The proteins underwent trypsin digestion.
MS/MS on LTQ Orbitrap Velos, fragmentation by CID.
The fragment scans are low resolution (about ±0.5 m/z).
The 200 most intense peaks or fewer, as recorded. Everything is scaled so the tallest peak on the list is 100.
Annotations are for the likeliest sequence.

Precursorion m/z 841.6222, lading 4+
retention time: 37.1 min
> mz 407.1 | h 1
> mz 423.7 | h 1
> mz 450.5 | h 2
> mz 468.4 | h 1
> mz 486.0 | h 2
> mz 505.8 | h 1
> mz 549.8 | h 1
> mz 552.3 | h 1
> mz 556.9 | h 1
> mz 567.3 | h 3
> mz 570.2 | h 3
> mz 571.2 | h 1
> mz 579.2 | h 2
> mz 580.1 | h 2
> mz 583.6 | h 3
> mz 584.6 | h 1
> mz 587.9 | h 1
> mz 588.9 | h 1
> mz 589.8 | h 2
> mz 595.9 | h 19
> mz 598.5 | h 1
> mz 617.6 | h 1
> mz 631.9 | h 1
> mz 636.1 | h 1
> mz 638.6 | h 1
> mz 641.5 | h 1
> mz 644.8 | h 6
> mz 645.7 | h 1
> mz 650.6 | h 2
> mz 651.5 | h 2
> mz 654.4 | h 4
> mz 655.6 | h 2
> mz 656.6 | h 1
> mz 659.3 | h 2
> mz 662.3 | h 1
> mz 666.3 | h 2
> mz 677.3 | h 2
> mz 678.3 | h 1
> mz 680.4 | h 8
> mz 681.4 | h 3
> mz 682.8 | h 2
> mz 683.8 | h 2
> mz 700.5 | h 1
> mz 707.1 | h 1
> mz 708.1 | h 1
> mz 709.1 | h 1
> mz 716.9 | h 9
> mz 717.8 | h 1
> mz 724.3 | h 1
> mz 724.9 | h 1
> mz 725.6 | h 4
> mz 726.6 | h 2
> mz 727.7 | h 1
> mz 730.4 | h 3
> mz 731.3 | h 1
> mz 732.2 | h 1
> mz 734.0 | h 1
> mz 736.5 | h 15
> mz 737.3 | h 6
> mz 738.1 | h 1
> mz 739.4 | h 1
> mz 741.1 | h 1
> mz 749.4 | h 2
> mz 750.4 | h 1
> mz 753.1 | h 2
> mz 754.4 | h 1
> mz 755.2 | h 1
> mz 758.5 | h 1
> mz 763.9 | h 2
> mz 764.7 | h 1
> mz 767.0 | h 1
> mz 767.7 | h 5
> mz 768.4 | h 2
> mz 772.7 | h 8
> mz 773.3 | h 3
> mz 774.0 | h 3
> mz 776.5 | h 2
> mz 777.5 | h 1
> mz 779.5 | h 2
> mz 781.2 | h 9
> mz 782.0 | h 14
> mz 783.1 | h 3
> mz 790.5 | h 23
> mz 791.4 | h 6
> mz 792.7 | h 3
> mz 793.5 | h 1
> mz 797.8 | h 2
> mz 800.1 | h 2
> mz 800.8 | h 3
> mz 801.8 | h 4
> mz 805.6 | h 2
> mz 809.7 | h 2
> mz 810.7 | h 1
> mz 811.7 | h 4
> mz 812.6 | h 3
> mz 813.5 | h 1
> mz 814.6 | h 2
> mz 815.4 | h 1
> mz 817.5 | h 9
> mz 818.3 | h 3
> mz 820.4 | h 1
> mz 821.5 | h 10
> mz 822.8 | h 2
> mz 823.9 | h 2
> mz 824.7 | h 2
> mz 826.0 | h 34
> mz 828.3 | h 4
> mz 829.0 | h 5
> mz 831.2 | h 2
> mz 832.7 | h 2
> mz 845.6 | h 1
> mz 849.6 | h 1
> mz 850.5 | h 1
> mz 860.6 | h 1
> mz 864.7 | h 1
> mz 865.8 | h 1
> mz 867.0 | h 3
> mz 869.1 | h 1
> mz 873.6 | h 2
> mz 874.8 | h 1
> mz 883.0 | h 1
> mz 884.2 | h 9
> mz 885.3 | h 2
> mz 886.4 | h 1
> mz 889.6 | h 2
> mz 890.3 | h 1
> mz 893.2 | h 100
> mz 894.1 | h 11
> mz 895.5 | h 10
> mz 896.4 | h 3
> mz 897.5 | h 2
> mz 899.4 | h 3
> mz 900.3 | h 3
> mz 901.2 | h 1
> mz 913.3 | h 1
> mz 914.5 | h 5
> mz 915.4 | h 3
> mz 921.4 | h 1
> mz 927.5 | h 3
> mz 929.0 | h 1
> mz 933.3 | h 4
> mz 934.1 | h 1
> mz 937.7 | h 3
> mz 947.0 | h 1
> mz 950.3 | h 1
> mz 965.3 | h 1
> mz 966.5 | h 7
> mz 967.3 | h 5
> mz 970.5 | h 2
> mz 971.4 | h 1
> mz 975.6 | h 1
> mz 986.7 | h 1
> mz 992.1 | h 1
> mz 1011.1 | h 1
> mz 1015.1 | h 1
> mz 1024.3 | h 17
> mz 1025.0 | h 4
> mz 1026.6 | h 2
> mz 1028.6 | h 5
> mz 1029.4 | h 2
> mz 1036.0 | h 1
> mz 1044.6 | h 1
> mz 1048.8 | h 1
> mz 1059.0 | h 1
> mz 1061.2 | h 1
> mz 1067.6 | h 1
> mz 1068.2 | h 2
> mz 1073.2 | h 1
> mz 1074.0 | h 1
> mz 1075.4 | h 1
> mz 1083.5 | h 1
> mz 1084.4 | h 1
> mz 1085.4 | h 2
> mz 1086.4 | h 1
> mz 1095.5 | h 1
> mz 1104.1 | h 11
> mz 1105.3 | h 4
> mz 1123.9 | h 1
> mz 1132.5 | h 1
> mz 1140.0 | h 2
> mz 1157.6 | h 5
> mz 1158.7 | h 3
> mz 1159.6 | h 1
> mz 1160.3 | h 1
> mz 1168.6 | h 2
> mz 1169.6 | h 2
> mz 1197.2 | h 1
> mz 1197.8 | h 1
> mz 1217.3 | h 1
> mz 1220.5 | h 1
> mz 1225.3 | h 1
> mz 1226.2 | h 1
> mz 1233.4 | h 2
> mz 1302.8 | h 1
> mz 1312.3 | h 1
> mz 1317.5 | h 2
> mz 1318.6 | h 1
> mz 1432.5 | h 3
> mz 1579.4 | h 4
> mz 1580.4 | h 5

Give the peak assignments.
654.4 is y6 | 899.4 is y9 +SSA | 1085.4 is y11 +DA | 893.2 is y17^2 | 595.9 is y17^3 | 966.5 is y18^2 +M(ox) | 1024.3 is y19^2 +D | 1104.1 is y20^2 +C(cam) | 736.5 is y20^3 | 1168.6 is y21^2 +E | 817.5 is y22^3 +N | 895.5 is y24^3 +SF | 567.3 is b6 | 680.4 is b7 +L | 914.5 is b9 +SF | 1028.6 is b10 +N | 1157.6 is b11 +E | 1317.5 is b12 +C(cam) | 1432.5 is b13 +D | 716.9 is b13^2 | 790.5 is b14^2 +M(ox) | 1140.0 is b20^2 | 749.4 is b8-H2O | 884.2 is y17-H2O^2 or y17-NH3^2 | 681.4 is b7+i | 750.4 is b8-H2O+i | 915.4 is b9+i | 1029.4 is b10+i | 1086.4 is y11+i | 1158.7 is b11+i | 1318.6 is b12+i

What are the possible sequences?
{"AGSTHILSFNEC(cam)DM(ox)PSQC(cam)NLDASSAADAHIK": 0.99}